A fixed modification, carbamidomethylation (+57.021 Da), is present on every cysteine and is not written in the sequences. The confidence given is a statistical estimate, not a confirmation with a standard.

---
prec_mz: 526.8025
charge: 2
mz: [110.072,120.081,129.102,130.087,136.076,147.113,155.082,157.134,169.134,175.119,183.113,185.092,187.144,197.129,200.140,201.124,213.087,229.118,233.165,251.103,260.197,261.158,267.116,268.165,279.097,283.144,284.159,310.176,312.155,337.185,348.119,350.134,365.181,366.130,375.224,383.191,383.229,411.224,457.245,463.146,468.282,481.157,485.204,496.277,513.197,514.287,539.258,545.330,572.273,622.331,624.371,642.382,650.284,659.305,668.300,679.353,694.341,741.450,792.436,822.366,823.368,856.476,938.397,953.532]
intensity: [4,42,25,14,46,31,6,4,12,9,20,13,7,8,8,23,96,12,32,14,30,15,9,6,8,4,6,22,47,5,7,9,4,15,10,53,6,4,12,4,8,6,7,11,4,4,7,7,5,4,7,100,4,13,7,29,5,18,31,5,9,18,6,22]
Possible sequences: {"VPDVPGIDLK": "secure, 99%"}
Chemical formula: C48H81N11O15
Monoisotopic mass: 1051.5914 Da
Backbone bonds with an ion: 8 of 9
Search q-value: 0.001
Peak labels: 129.102 [y1-H2O], 130.087 [y1-NH3], 147.113 [y1], 169.134 [a2], 197.129 [b2], 260.197 [y2], 268.165 [PGI internal], 284.159 [a3], 312.155 [b3], 375.224 [y3], 383.191 [PGID internal], 383.229 [a4], 411.224 [b4], 496.277 [PGIDL internal], 545.330 [y5], 624.371 [y6-H2O], 642.382 [y6], 741.450 [y7], 856.476 [y8], 953.532 [y9]

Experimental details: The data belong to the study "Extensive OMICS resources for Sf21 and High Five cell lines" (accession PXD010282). The study's record names Spodoptera frugiperda and Trichoplusia ni. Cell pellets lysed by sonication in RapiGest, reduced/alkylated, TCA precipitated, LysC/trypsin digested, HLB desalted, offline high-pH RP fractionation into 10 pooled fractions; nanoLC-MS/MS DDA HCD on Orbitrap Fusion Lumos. The sample: strain: Sf21; material: cells; extract: tryptic peptides, high pH reversed-phase prefractionated; method: MaxQuant Andromeda peak list, HCD FTMS. The enzyme used for digestion was trypsin. Note that fragments of known charge are reported as if singly charged.